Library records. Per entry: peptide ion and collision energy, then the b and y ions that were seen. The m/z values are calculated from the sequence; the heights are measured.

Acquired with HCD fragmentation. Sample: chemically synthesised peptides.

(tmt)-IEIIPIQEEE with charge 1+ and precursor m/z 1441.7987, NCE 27
343.254  3 = b1+
472.297  7 = b2+
534.204  1 = y4+
585.381  25 = b3+
698.465  100 = b4+
744.341  18 = y6+
795.518  3 = b5+
857.425  4 = y7+
908.602  13 = b6+
1036.660  8 = b7+
1099.552  1 = y9+
1165.703  10 = b8+
1294.746  9 = b9+

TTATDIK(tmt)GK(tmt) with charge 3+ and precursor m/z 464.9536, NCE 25
203.103  15 = b2+
274.140  2 = b3+
376.276  14 = y1+
395.781  37 = y3++
433.297  17 = y2+
452.323  17 = y4++
509.837  29 = y5++
560.361  49 = y6++
595.879  100 = y7++
646.403  6 = y8++

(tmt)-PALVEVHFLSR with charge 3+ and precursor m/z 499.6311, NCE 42
175.119  27 = y1+
262.151  10 = y2+
327.223  1 = b1+
330.185  33 = y5++
375.235  28 = y3+
379.719  1 = y6++
398.260  62 = b2+
488.295  2 = b7++
511.344  100 = b3+
522.303  80 = y4+
610.413  51 = b4+
659.362  37 = y5+
739.455  68 = b5+
758.431  11 = y6+
838.524  12 = b6+
887.473  9 = y7+
986.542  4 = y8+
1099.626  2 = y9+
1170.663  2 = y10+

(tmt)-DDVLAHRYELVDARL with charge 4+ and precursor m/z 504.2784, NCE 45
288.203  1 = y2+
345.197  11 = b1+
346.196  2 = b7+++
359.240  35 = y3+
460.224  100 = b2+
474.267  11 = y4+
518.790  3 = b7++
559.292  30 = b3+
573.336  5 = y5+
600.322  1 = b8++
636.346  2 = y10++
664.843  5 = b9++
671.865  4 = y11++
672.377  10 = b4+
686.420  2 = y6+
743.414  4 = b5+
815.462  1 = y7+
978.525  2 = y8+

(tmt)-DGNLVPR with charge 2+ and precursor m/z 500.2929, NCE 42
175.119  32 = y1+
272.172  43 = y2+
345.197  21 = b1+
371.240  7 = y3+
402.219  9 = b2+
484.324  4 = y4+
516.262  100 = b3+
598.367  1 = y5+
629.346  68 = b4+
655.389  43 = y6+
728.414  16 = b5+

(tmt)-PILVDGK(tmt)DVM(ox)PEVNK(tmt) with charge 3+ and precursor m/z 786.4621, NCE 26
376.276  25 = y1+
440.307  25 = b2+
490.319  12 = y2+
553.391  12 = b3+
589.387  12 = y3+
648.900  100 = b8++
698.434  50 = b9++
767.486  75 = b5+
771.952  75 = b10++
795.950  88 = y10++
815.482  62 = y5+
853.463  12 = y11++
959.540  12 = y13++

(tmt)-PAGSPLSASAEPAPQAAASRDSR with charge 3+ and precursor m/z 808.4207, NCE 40
175.119  12 = y1+
262.151  100 = y2+
377.178  5 = y3+
381.696  1 = y7++
398.260  12 = b2+
417.215  2 = y8++
455.282  13 = b3+
529.771  23 = y10++
542.314  51 = b4+
565.289  3 = y11++
613.815  28 = y12++
620.311  2 = y5+
678.337  2 = y13++
691.348  2 = y6+
713.855  1 = y14++
752.450  30 = b6+
757.371  2 = y15++
762.385  2 = y7+
792.890  1 = y16++
833.422  4 = y8+
836.406  2 = y17++
839.482  19 = b7+
910.520  11 = b8+
941.474  6 = y19++
961.481  2 = y9+
984.990  2 = y20++
997.552  13 = b9+
1013.501  4 = y21++
1024.042  1 = b20++
1049.020  3 = y22++
1058.534  11 = y10+
1068.589  12 = b10+
1081.556  13 = b21++
1125.072  7 = b22++
1129.571  2 = y11+
1197.631  24 = b11+
1226.624  14 = y12+
1294.684  1 = b12+
1355.666  1 = y13+
1365.721  3 = b13+

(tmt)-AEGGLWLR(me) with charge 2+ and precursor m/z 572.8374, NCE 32
189.135  100 = y1+
301.207  18 = b1+
302.219  4 = y2+
422.737  2 = y7++
430.250  16 = b2+
487.271  3 = b3+
488.298  2 = y3+
544.293  6 = b4+
657.377  24 = b5+
715.425  8 = y6+
843.456  24 = b6+
844.468  14 = y7+
956.540  15 = b7+

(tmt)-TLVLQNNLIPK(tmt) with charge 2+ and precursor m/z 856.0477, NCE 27
444.302  8 = b2+
473.328  100 = y2+
543.370  12 = b3+
586.413  8 = y3+
656.454  8 = b4+
784.513  8 = b5+
927.582  4 = y6+
1125.683  8 = b8+
1168.725  4 = y8+
1238.767  25 = b9+

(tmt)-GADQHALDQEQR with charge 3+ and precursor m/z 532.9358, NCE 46
175.119  16 = y1+
287.192  5 = b1+
303.178  21 = y2+
358.229  11 = b2+
369.690  10 = b5++
405.209  3 = b6++
432.220  2 = y3+
473.256  100 = b3+
519.264  2 = b8++
560.279  23 = y4+
583.294  1 = b9++
601.314  60 = b4+
675.306  9 = y5+
788.390  10 = y6+
859.427  11 = y7+

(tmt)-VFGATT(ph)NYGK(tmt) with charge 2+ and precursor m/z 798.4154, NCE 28
329.239  100 = b1+
376.276  30 = y1+
433.297  42 = y2+
476.307  42 = b2+
533.328  22 = b3+
596.361  23 = y3+
604.366  31 = b4+
634.300  3 = y9++
705.413  26 = b5+
710.403  71 = y4+
886.427  2 = b6+
992.465  3 = y6+
1000.470  3 = b7+
1063.502  3 = y7+
1120.524  10 = y8+
1163.534  2 = b8+
1267.592  11 = y9+

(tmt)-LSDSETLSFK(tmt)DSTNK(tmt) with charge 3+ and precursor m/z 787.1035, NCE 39
343.254  60 = b1+
376.276  73 = y1+
430.286  18 = b2+
490.319  23 = y2+
545.313  100 = b3+
591.366  13 = y3+
632.345  13 = b4+
649.379  17 = y7++
678.398  74 = y4+
692.895  9 = y8++
761.388  30 = b5+
793.425  29 = y5+
799.961  7 = y10++
841.456  22 = b11++
862.436  20 = b6+
907.999  11 = y12++
975.520  14 = b7+
1009.028  6 = y14++
1062.552  12 = b8+